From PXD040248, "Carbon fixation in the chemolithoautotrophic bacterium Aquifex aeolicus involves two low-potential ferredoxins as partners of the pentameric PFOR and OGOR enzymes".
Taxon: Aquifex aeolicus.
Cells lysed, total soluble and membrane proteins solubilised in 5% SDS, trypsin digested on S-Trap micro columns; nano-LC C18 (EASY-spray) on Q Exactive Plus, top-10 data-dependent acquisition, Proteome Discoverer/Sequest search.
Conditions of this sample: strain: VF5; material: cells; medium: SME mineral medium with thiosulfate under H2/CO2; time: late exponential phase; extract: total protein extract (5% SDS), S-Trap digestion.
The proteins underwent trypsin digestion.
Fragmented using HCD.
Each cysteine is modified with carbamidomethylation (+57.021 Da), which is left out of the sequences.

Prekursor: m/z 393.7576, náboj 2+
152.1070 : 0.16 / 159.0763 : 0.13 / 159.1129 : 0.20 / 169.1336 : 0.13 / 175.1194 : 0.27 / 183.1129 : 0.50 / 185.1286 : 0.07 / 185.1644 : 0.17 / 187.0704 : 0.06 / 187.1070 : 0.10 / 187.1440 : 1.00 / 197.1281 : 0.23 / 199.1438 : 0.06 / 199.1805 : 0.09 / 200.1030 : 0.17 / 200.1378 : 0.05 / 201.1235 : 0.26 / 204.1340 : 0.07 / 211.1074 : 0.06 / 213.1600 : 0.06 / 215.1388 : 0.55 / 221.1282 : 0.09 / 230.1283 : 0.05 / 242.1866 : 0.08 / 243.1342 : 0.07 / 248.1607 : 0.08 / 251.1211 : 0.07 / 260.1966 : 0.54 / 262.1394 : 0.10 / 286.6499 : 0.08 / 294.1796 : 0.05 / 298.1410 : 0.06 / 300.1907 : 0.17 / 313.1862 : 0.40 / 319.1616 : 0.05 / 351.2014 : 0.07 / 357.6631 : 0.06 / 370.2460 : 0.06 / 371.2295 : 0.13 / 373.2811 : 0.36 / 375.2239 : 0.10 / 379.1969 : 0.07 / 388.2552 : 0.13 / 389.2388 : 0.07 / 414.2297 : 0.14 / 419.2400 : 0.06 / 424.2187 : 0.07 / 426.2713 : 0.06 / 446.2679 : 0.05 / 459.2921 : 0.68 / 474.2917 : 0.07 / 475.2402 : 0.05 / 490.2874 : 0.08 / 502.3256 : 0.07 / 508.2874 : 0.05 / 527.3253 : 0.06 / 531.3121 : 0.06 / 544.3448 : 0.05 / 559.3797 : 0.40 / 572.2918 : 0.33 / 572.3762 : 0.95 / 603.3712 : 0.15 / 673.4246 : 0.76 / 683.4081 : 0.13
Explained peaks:
- 260.1966: y2
- 388.2552: y3
- 459.2921: y4
- 572.3762: y5
- 673.4246: y6
- 215.1388: b2
- 242.1866: y2-H2O
- 370.2460: y3-H2O
- 371.2295: y3-NH3
- 197.1281: b2-H2O
- 187.1440: a2
- 185.1286: IA internal
- 200.1030: AQ internal
- 313.1862: IAQ internal
- 426.2713: IAQI internal
Potential peptides: {"LTIAQIK": "very high"}
Modified residues: none
Theoretical neutral mass: 785.5011 Da
Precursor error: -0.6 ppm
Share of listed intensity explained: 50%
Bonds covered: 5 of 6
Protein's organism: Aquifex aeolicus
Residues the ladder does not order: I6-K7